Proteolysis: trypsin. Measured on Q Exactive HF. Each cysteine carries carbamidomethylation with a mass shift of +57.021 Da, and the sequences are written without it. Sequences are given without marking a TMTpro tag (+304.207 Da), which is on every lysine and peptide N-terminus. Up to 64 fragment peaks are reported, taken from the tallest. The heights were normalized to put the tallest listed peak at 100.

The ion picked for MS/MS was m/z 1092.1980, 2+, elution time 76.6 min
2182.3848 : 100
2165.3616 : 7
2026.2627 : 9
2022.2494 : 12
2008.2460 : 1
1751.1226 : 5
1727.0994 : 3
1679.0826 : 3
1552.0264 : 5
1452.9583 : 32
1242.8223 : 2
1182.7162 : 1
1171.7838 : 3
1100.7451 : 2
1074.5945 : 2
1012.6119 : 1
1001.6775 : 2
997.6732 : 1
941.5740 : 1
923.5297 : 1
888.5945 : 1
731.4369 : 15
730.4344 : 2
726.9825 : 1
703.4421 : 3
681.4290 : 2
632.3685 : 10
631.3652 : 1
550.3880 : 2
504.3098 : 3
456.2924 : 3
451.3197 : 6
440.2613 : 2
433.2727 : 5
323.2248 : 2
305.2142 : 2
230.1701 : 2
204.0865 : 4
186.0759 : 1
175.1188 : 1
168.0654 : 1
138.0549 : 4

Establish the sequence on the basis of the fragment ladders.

The neutral mass of the precursor (m/z 1092.1980, 2+) is 2182.381 Da.

For the y series, read from the C-terminus and start from water plus a proton (19.018):
y1 175.1188: +156.1010 = R
y ion 456.2924: +281.1736 = a gap, left open
y ion 888.5945: +432.3021 = K(+304.21)
y ion 1001.6775: +113.0830 = L/I
y ion 1100.7451: +99.0676 = V
y ion 1171.7838: +71.0387 = A
y ion 1242.8223: +71.0385 = A
y ion 1452.9583: +210.1360 = perhaps L/I + P (order unknown)
y ion 1552.0264: +99.0681 = V
y ion 1751.1226: +199.0962 = perhaps A + Q (order unknown)
Remainder from the last y ion to MH+: 432.27 = Q with the terminal +304.21

b series, read from the N-terminus, starting from a proton (1.007):
b1 433.2727: +432.2654 = Q with the terminal +304.21
b2 504.3098: +71.0371 = A
b3 632.3685: +128.0587 = Q
b4 731.4369: +99.0684 = V
b6 941.5740: +210.1371 = perhaps L/I + P (order unknown)
b7 1012.6119: +71.0379 = A
b9 1182.7162: +170.1043 = perhaps A + V, or G + L/I (order unknown)

What the steps support is QAQV[210.1371 Da]AAVLK[281.1736 Da]R; they leave the rest open. I and L are not distinguished.

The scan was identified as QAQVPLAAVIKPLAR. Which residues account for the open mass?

210.1371 Da is PL, whose residues add up to 210.137.
281.1736 Da is PLA, whose residues add up to 281.174.
Its calculated mass is 2182.381 Da, and the precursor gives 2182.381.

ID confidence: very high, 99%
Fragment matches: 175.1188 y1 | 456.2924 y4 | 888.5945 y5 | 1001.6775 y6 | 1100.7451 y7 | 1171.7838 y8 | 1242.8223 y9 | 1452.9583 y11 | 726.9825 y11 2+ | 1552.0264 y12 | 1751.1226 y14 | 433.2727 b1 | 504.3098 b2 | 632.3685 b3 | 731.4369 b4 | 941.5740 b6 | 1012.6119 b7 | 1182.7162 b9 | 703.4421 a4 | 305.2142 whole tag